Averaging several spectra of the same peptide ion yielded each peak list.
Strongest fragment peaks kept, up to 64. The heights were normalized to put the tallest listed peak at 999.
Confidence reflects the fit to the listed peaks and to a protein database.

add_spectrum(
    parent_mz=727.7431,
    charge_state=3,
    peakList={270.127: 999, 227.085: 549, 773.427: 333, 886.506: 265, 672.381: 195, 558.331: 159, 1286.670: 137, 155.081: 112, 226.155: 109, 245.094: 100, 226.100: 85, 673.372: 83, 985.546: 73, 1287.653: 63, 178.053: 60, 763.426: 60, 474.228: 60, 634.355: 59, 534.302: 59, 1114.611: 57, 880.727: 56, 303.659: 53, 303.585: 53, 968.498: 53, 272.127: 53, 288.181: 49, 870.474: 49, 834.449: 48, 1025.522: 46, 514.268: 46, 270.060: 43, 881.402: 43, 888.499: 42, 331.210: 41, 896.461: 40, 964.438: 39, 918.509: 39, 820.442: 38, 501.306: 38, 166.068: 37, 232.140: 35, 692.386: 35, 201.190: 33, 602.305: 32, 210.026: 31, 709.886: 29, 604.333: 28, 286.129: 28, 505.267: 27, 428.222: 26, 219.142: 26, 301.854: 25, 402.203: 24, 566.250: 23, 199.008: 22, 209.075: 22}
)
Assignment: K[Label:2H(4)]LMDSIAK[Label:2H(4)]GDEVLTNGGLVGR - almost certain
Elemental formula: C92H153[2H]8N27O31S; Calculated monoisotopic mass: 2180.2075 Da; Backbone bonds with an ion: 13 of 20; From protein: Sec translocon accessory complex subunit YajC (yajC, P0ADZ7); Residues: 51-71
Peak annotations: 232.140 -> y2, 331.210 -> y3, 501.306 -> y5, 558.331 -> y6, 672.381 -> y7, 773.427 -> y8, 886.506 -> y9, 985.546 -> y10, 1114.611 -> y11, 1286.670 -> y13, 709.886 -> y14++, 968.498 -> y19++, 692.386 -> b6, 763.426 -> b7, 534.302 -> b10++, 1287.653 -> y13 isotope

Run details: Source species: Escherichia coli. Acquired with HCD fragmentation.